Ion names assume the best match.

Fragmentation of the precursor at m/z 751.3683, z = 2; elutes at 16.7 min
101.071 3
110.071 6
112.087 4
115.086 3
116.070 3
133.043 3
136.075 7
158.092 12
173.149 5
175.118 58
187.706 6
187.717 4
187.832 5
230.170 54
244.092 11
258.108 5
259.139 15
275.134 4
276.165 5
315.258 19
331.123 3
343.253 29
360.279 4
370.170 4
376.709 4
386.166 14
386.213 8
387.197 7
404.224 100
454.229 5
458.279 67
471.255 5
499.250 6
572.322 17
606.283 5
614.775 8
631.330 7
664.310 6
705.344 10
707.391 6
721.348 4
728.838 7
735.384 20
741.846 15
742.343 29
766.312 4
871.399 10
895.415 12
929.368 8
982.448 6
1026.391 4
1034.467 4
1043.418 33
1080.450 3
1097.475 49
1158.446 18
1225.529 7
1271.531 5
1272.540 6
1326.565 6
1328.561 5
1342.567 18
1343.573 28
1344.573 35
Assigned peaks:
175.118,y_1+
631.330,y_5+
871.399,b_5+
1034.467,b_6+
614.775,b_8++
664.310,b_9++
158.092,y_1-NH3+
110.071,immonium H
112.087,immonium R-NH3
136.075,immonium Y
230.170,tag ion
Suggested sequence: (+229.16)-GYYEEYHGVR 90%
Elemental formula: C66[13C]4H97N16[15N]O20
Monoisotopic mass: 1500.7200 Da
Error: +1.3 ppm
Matched intensity: 20%
Bonds covered: 4 of 9
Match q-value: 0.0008
Source protein: ATP-dependent Clp protease ATP-binding subunit ClpA (clpA, A0A6P1ZJ79)
Species: Oceanidesulfovibrio marinus
Precursor neutral mass: 1500.722 Da
Residues the ladder does not order: G1-E5, H7-G8
Probably co-isolated: (+229.16)-LDNYC(+57.02)SDQTR, 2+, precursor 750.85. Ions: y_2+ 276.165, y_3+ 404.224, b_2+ 458.279, b_3+ 572.322, y_5+ 606.283, b_4+ 735.384, y_6+ 766.312, b_5+ 895.415, b_6+ 982.448, y_8+ 1043.418, b_7+ 1097.475, y_9+ 1158.446, b_8+ 1225.529

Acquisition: Sample: Oceanidesulfovibrio marinus. Cleaved with trypsin. The fragmentation method was HCD, and the measurements were made on Q Exactive Plus.